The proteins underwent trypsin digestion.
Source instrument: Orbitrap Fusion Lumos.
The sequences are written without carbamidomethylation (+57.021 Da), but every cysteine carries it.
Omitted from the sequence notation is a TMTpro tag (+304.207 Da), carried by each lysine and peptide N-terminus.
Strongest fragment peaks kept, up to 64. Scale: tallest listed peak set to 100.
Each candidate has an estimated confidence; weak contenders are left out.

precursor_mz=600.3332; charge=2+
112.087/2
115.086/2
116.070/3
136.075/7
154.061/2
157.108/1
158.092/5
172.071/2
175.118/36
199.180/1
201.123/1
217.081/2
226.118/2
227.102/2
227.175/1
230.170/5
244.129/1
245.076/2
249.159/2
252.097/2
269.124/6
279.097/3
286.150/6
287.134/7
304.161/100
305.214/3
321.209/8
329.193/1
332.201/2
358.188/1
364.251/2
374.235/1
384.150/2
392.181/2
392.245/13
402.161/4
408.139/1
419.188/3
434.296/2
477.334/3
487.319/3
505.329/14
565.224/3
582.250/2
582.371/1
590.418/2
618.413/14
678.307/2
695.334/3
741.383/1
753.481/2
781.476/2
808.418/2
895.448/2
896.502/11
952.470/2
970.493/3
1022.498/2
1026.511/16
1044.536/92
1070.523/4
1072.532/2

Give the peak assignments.
y1 (175.118) | y2 (304.161) | y3 (419.188) | y4 (582.250) | y5 (695.334) | y6 (808.418) | b1 (392.245) | b2 (505.329) | b3 (618.413) | b4 (781.476) | b5 (896.502) | y1-H2O (157.108) | y1-NH3 (158.092) | y2-H2O (286.150) | y2-NH3 (287.134) | y3-NH3 (402.161) | y4-NH3 (565.224) | y5-NH3 (678.307) | b2-H2O (487.319) | a1 (364.251) | a2 (477.334) | a3 (590.418) | a4 (753.481) | internal IL-CO (199.180) | internal DE-CO (217.081) | internal IL (227.175) | internal DE (245.076) | internal YD (279.097) | internal LYD (392.181) | internal YDE (408.139) | immonium R-NH3 (112.087) | immonium Y (136.075) | tag ion (305.214)

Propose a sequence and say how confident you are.
SILYDER - 0.99